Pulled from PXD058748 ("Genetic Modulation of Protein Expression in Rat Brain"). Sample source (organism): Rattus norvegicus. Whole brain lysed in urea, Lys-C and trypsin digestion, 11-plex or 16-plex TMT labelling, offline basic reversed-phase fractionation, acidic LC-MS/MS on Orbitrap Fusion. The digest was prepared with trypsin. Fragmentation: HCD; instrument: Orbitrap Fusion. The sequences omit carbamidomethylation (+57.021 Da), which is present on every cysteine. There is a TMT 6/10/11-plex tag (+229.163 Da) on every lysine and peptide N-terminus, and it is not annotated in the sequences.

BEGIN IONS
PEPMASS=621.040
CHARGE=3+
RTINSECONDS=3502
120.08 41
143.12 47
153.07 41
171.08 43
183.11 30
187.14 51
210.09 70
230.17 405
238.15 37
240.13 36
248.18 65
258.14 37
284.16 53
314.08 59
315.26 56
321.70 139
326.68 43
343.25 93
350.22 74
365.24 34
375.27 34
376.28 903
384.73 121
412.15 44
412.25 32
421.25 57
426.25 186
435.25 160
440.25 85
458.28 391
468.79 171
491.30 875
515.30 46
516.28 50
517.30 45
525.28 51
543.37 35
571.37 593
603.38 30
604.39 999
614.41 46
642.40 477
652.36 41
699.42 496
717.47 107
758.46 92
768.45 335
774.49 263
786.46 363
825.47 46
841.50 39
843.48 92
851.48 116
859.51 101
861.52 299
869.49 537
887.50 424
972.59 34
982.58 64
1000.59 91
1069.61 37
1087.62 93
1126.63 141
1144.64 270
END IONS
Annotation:
m/z 376.28: y1 +K
m/z 491.30: y2 +D
m/z 604.39: y3 +L
m/z 717.47: y4 +I
m/z 774.49: y5 +G
m/z 861.52: y6 +S
m/z 343.25: b1 +I
m/z 458.28: b2 +D
m/z 571.37: b3 +L
m/z 642.40: b4 +A
m/z 699.42: b5 +G
m/z 786.46: b6 +S
m/z 887.50: b7 +T
m/z 1000.59: b8 +L
m/z 1087.62: b9 +S
m/z 1144.64: b10 +G
m/z 768.45: b6-H2O
m/z 869.49: b7-H2O
m/z 982.58: b8-H2O
m/z 1069.61: b9-H2O
m/z 1126.63: b10-H2O
m/z 315.26: a1
m/z 543.37: a3
m/z 614.41: a4
m/z 758.46: a6
m/z 859.51: a7
m/z 972.59: a8
m/z 240.13: internal LSG-H2O
m/z 258.14: internal LSG
m/z 230.17: whole tag
Candidates:
1. IDLAGSTLSGILDK | firm
Modifications: only the fixed ones
Matched intensity: 79%
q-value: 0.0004
Species: Rattus norvegicus
Stretches of unproven order: none